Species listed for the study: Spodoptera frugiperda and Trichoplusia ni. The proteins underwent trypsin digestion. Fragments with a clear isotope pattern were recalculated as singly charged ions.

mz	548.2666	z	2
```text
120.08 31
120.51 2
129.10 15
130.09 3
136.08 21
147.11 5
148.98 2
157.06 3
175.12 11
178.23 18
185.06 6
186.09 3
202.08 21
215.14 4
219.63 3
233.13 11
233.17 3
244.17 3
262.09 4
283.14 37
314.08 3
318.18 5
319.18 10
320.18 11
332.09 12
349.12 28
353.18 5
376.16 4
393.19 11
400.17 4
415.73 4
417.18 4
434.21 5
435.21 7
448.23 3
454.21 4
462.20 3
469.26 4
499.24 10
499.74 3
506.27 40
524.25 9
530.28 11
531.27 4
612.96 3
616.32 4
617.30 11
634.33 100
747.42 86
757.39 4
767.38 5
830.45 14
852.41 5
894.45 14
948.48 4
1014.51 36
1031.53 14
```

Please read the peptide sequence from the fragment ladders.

The precursor sits at m/z 548.2666 with charge 2+, so the neutral mass is 1094.519 Da.

Starting from water plus a proton (19.018), the y series reads from the C-terminus:
y1 175.12: +156.10 = R
y 393.19: +218.07 = a gap, perhaps A + M(+15.99), or M + S
y 506.27: +113.08 = L/I
y 634.33: +128.06 = Q
y 747.42: +113.09 = L/I
y 894.45: +147.03 = M(+15.99)
Mass difference, last y ion to MH+: 201.08 = a gap, perhaps N + S

Stepping through the b ions from the N-terminus, beginning from a proton (1.007):
b2 202.08: +201.07 = a gap, perhaps N + S
b3 349.12: +147.04 = M(+15.99)
b4 462.20: +113.08 = L/I

Putting the steps together: (201.07 Da)M[Oxidation]LQL(218.07 Da)R. This is not a full sequence. Mass does not tell L from I, so L stands for either.

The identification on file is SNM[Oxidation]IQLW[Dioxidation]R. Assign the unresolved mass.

201.07: SN, 201.075 by calculation
218.07: W[Dioxidation], 218.069 by calculation
Its calculated mass is 1094.518 Da, and the precursor gives 1094.519.

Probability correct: 90%
Fragment matches:
175.12,y1
393.19,y2
506.27,y3
634.33,y4
747.42,y5
894.45,y6
202.08,b2
349.12,b3
462.20,b4
376.16,y2-17
616.32,y4-18
617.30,y4-17
830.45,y6-64
185.06,b2-17
332.09,b3-17
434.21,a4
262.09,NM[Oxidation] internal